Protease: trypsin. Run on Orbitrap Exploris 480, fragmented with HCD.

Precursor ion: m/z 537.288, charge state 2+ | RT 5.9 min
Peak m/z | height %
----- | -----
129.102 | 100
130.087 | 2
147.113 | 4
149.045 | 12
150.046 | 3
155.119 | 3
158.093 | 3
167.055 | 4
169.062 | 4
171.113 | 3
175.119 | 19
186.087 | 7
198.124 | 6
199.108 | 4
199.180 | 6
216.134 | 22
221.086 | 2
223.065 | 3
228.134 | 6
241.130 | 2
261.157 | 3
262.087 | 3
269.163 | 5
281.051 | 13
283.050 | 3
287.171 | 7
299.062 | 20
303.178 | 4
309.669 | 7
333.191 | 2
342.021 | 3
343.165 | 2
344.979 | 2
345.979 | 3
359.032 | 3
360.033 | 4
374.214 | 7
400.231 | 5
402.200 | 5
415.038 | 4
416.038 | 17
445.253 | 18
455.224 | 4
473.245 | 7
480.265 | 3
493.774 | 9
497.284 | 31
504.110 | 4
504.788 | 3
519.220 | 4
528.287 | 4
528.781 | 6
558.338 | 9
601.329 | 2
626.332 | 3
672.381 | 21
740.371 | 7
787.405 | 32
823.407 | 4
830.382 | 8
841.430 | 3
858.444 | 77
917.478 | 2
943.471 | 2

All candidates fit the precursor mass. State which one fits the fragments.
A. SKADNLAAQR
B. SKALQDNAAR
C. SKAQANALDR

It is A, SKADNLAAQR. Matched b and y ion counts: 12 for A, 6 for B and 6 for C.

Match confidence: 99%
Peak assignments: 175.119 [y1]; 303.178 [y2]; 374.214 [y3]; 445.253 [y4]; 558.338 [y5]; 672.381 [y6]; 787.405 [y7]; 858.444 [y8]; 493.774 [y9++]; 216.134 [b2]; 287.171 [b3]; 402.200 [b4]; 158.093 [y1-NH3]; 198.124 [b2-H2O]; 199.108 [b2-NH3]; 269.163 [b3-H2O]; 528.287 [p-H2O++]; 528.781 [p-NH3++]; 228.134 [int. NL]